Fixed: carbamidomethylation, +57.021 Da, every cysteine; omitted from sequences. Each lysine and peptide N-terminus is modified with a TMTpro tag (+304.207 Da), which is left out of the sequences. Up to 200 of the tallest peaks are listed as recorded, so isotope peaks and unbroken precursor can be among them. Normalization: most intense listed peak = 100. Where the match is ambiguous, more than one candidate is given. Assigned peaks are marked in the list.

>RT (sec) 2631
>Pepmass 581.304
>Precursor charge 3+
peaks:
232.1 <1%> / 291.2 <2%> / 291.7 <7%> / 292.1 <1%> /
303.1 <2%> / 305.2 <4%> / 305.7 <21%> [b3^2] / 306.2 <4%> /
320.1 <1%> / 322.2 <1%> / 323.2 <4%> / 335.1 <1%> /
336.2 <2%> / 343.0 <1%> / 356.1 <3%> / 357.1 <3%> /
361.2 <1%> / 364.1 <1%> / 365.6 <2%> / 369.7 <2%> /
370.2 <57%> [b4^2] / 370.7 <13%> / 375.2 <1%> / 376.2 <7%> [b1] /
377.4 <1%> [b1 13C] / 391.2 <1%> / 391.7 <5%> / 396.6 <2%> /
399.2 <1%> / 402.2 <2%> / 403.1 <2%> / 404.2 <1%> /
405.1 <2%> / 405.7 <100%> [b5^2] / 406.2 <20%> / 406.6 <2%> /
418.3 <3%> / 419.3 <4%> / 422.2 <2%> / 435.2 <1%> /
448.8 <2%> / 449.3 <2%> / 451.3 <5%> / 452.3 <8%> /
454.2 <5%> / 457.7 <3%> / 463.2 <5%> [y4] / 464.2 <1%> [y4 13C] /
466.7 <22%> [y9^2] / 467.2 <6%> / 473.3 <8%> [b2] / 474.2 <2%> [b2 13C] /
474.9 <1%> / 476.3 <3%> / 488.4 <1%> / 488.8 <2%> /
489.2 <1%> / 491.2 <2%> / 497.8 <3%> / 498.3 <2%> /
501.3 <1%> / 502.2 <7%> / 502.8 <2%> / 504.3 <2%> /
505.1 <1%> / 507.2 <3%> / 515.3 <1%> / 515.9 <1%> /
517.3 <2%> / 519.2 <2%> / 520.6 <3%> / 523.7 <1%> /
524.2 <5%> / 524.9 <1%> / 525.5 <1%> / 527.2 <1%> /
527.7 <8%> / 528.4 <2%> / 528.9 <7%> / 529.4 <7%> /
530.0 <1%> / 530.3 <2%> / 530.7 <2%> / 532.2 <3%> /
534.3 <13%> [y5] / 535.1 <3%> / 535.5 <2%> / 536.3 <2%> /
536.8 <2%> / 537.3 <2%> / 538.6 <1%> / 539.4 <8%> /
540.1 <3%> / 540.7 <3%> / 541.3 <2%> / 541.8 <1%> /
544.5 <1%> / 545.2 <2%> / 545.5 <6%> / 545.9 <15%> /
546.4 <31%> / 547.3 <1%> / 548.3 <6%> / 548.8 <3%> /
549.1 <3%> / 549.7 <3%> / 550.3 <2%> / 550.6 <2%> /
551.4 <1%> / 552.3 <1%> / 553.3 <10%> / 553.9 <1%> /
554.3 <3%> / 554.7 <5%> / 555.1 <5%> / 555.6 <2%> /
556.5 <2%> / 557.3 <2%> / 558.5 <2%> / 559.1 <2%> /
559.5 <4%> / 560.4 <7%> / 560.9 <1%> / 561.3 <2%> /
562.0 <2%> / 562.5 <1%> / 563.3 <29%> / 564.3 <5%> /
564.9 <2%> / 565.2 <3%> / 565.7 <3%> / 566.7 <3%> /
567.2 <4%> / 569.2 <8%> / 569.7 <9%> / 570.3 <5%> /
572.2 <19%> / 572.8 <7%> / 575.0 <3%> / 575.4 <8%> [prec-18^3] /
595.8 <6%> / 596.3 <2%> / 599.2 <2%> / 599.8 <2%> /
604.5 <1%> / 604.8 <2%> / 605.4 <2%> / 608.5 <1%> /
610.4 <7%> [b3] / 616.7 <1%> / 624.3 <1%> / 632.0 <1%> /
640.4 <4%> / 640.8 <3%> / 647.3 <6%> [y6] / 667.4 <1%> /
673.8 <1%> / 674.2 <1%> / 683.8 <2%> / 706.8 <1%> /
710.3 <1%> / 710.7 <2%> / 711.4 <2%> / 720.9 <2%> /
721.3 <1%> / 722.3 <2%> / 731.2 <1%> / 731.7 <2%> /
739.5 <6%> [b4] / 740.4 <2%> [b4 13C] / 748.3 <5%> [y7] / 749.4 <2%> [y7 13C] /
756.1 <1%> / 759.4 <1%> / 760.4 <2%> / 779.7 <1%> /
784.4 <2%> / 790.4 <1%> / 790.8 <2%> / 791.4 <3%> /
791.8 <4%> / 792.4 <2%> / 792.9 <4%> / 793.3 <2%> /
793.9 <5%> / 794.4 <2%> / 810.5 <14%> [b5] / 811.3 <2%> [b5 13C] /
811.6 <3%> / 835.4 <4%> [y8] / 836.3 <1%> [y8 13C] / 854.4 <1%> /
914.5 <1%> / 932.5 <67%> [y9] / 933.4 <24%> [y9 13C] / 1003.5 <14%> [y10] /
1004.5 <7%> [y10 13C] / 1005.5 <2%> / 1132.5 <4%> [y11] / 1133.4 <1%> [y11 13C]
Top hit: APHEAPSTLACAGR
Estimated confidence: 0.99
Modified residues: only the fixed ones; Monoisotopic mass: 1740.8902 Da; Explained intensity: 42%; Bond coverage: 10 of 13; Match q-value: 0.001; Source protein: UTP--glucose-1-phosphate uridylyltransferase (KY5_0696c, A0A291Q2M0); Position in protein: 198-211; Taxon: Streptomyces formicae

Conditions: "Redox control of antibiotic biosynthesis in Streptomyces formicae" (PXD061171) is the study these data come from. Derived from Streptomyces formicae. The sample: material: whole-cell biomass; medium: SFM agar; time: 5 days growth. The protease here was trypsin. MS2 spectra: CID, acquired on Orbitrap Eclipse. Low-resolution MS/MS; allow 0.5 m/z on fragment masses.